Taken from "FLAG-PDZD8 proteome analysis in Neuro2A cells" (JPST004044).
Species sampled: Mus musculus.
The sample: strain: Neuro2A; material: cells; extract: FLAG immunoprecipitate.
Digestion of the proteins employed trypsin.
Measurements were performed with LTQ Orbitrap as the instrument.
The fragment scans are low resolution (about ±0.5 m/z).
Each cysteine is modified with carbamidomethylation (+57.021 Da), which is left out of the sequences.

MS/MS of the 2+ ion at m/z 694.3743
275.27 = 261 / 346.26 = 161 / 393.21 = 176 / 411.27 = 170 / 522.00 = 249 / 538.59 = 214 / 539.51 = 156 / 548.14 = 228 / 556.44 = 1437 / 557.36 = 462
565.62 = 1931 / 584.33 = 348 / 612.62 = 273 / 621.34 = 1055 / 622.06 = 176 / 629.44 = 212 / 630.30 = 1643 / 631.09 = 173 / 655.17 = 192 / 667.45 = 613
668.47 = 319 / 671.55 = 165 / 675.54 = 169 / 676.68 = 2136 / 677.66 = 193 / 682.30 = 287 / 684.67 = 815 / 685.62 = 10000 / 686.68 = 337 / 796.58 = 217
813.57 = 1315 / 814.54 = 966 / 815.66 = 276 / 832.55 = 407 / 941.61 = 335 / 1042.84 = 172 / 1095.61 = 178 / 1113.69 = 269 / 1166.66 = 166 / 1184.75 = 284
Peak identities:
275.27 → y3
556.44 → y6
565.62 → y11++
630.30 → y12++
667.45 → y7-H2O
796.58 → y8-NH3
813.57 → y8
832.55 → b7
941.61 → y9
1113.69 → b10
1166.66 → b11-H2O
1184.75 → b11
Peptide call: EESTKKEPLAAGK (prob. 0.99)
PTMs: none
Elemental formula: C59H102N16O22
Calculated monoisotopic mass: 1386.7355 Da
Mass error: -1.0 ppm
Matched intensity: 30%
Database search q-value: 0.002
Observed mass: 1386.734 Da
Order not fixed by the main ion series: S3-T4, K6-E7, P8-A10, G12-K13